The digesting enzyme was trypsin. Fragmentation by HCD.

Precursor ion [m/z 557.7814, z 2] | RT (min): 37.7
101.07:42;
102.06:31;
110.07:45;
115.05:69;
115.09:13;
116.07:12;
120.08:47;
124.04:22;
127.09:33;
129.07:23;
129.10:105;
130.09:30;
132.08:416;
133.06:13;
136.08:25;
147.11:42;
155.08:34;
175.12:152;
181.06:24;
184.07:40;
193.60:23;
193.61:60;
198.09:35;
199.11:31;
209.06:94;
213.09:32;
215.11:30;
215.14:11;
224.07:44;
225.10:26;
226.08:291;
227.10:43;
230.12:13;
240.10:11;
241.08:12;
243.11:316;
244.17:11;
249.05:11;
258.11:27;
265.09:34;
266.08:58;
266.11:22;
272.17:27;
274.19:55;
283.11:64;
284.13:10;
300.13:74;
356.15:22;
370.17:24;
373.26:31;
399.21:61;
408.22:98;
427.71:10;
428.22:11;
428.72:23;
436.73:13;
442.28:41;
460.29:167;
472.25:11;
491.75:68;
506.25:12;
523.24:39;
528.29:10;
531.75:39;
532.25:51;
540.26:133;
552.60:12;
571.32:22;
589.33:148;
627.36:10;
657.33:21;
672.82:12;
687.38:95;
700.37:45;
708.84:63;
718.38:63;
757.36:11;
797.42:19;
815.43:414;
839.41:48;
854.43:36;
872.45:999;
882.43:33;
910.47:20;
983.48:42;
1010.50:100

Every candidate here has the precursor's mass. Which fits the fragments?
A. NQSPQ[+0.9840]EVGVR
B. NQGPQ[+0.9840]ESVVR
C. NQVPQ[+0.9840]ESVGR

B.

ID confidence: very high, 99%
Matched peaks: y1 (175.12), y2 (274.19), y3 (373.26), y4 (460.29), y5 (589.33), y6 (718.38), y7 (815.43), y7^2 (408.22), y8 (872.45), y8^2 (436.73), b2 (243.11), b3 (300.13), y4-H2O (442.28), y5-H2O (571.32), y6-H2O (700.37), y7-H2O (797.42), y7-H2O^2 (399.21), y8-NH3^2 (428.22), y9-NH3 (983.48), y9-H2O^2 (491.75), b2-H2O (225.10), b2-NH3 (226.08), b3-NH3 (283.11), a2 (215.11), int GP-CO (127.09), int GP (155.08), int PQ[+0.9840]-CO (199.11), int PQ[+0.9840] (227.10), int GPQ[+0.9840] (284.13), int PQ[+0.9840]E (356.15), immonium Q (101.07), immonium E (102.06)